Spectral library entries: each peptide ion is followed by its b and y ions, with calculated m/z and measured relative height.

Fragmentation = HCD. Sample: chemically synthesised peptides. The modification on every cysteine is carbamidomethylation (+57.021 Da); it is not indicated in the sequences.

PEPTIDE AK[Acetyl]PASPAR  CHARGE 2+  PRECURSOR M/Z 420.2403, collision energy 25
- 598.33=100% y6+
- 242.15=31% b2+
- 299.67=18% y6++
- 384.72=2% y7++
- 430.24=2% y4+
- 501.28=2% y5+

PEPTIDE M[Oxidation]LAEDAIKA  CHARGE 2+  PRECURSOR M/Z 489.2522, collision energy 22
- 717.38=100% y7+
- 261.13=48% b2+
- 646.34=34% y6+
- 218.15=33% y2+
- 760.35=29% b7+
- 332.16=15% b3+
- 830.46=13% y8+
- 517.30=12% y5+
- 402.27=9% y4+
- 444.73=8% b8++
- 331.23=5% y3+
- 576.23=5% b5+
- 647.27=5% b6+
- 461.21=4% b4+

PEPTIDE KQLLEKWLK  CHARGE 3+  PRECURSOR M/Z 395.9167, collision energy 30
- 574.37=100% y4+
- 147.11=95% y1+
- 370.24=84% b3+
- 703.41=60% y5+
- 483.33=49% b4+
- 287.69=35% y4++
- 816.50=33% y6+
- 520.32=30% b8++
- 612.37=30% b5+
- 260.20=26% y2+
- 257.16=21% b2+
- 465.29=19% y7++
- 408.75=16% y6++

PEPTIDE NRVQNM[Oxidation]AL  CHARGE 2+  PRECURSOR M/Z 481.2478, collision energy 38
- 612.32=100% b5+
- 498.28=36% b4+
- 132.10=19% y1+
- 271.15=16% b2+
- 759.36=14% b6+
- 306.66=13% b5++
- 380.18=13% b6++
- 370.22=12% b3+
- 203.14=10% y2+
- 249.64=6% b4++
- 830.39=4% b7+
- 350.17=1% y3+